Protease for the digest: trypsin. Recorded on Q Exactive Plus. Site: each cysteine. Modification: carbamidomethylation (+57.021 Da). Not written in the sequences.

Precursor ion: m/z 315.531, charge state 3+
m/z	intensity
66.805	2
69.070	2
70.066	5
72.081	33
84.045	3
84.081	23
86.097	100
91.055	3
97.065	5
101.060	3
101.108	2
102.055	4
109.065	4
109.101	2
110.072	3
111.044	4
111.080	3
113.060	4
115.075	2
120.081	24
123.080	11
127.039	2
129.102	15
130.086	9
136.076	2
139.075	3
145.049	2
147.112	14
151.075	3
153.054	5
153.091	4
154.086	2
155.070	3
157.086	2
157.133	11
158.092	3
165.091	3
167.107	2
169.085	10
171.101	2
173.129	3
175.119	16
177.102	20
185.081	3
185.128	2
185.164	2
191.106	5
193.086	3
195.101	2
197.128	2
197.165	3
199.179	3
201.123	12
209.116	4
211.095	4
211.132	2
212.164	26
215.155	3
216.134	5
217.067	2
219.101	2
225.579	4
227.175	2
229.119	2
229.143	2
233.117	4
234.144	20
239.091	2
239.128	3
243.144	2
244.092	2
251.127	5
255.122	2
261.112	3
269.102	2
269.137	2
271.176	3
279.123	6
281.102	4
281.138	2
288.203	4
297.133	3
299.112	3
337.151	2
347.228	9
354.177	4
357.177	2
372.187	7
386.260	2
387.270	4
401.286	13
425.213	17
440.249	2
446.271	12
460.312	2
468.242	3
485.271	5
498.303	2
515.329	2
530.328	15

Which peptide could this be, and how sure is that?
#1 KNELLLSK	0.99

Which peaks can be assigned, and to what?
86.10 is imm L/I, 84.08 is imm K-NH3, 234.14 is y2, 129.10 is y1-H2O, 147.11 is y1, 347.23 is y3, 130.09 is y1-NH3, 372.19 is b3, 216.13 is y2-H2O, 485.27 is b4, 354.18 is b3-H2O, 102.06 is imm E, 468.24 is b4-NH3, 84.05 is imm E-H2O, 460.31 is y4, 357.18 is int NEL, 243.14 is b2, 101.11 is a1

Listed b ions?
b2, b3 and b4.